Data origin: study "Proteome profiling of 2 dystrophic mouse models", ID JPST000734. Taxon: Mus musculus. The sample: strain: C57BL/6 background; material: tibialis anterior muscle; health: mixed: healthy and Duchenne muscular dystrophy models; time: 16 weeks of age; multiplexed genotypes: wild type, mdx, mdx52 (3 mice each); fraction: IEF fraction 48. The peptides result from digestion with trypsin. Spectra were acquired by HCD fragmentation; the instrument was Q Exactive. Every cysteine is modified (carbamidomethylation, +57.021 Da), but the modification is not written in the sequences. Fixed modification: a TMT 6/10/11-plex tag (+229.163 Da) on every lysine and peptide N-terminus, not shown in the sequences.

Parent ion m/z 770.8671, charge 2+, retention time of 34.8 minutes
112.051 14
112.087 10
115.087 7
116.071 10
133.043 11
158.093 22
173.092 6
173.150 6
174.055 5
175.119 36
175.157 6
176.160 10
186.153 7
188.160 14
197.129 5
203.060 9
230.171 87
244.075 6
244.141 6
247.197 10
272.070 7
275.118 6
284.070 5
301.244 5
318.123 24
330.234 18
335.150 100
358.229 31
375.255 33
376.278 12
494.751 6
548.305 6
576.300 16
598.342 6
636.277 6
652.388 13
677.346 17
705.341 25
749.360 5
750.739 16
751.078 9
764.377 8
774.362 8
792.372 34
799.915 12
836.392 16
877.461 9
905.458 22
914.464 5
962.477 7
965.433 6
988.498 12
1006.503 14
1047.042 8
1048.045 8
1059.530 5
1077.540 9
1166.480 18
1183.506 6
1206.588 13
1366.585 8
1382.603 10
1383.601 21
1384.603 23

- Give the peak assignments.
  335.150	y2+
230.171	tag ion
175.119	y1+
792.372	b4+
358.229	b1+
705.341	b3+
318.123	y2-NH3+
158.093	y1-NH3+
905.458	b5+
1166.480	y9-NH3+
330.234	a1+
677.346	a3+
836.392	y7+
576.300	b2+
1006.503	b6+
1206.588	b8+
988.498	b6-H2O+
133.043	Imm-C(cam)
112.087	Imm-R-NH3
877.461	a5+
1077.540	b7+
764.377	a4+
774.362	b4-H2O+
548.305	a2+
173.092	int. TA
965.433	y8+
636.277	y5+
1183.506	y9+
1059.530	b7-H2O+
749.360	y6+

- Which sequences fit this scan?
  QW(diox)ESLTAECR
Probability correct: 90%

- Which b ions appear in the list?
  b1, b2, b3, b4, b5, b6, b7 and b8.

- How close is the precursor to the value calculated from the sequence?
  The mass error is +0.4 ppm, as the calculated m/z is 770.8668.

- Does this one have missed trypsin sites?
  Zero.